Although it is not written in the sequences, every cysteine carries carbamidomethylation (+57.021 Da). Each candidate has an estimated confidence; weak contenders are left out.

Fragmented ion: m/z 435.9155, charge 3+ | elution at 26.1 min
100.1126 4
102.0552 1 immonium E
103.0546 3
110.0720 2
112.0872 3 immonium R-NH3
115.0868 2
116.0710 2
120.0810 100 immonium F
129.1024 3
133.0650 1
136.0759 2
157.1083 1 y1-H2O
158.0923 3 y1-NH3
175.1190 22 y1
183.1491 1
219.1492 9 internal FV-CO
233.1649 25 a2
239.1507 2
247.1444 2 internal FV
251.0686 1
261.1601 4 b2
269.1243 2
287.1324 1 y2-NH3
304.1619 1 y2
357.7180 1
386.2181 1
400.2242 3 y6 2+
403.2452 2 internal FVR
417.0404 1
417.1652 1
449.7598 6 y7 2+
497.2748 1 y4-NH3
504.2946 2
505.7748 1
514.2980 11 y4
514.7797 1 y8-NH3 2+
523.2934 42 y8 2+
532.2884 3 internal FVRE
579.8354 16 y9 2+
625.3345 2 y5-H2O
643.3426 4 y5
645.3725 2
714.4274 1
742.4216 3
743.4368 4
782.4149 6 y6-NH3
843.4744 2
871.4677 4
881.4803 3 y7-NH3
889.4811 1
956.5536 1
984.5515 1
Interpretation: FLFVREPLER (confident)
PTMs: none
Precursor error: +0.4 ppm
Share of listed intensity explained: 84%
Cleavages seen: 8 of 9
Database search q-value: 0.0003
Protein match: Carbohydrate sulfotransferase 14 (CHST14, Q8NCH0)
Location: 209-218
Protein's organism: Homo sapiens
Stretches of unproven order: P7-L8

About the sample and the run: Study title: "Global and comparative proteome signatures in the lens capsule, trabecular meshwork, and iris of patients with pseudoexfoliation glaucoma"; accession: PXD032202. The sample was obtained from Homo sapiens. Sample details: clinical group: pseudoexfoliation glaucoma. Proteins were proteolysed with trypsin. MS/MS on Q Exactive, fragmentation by HCD.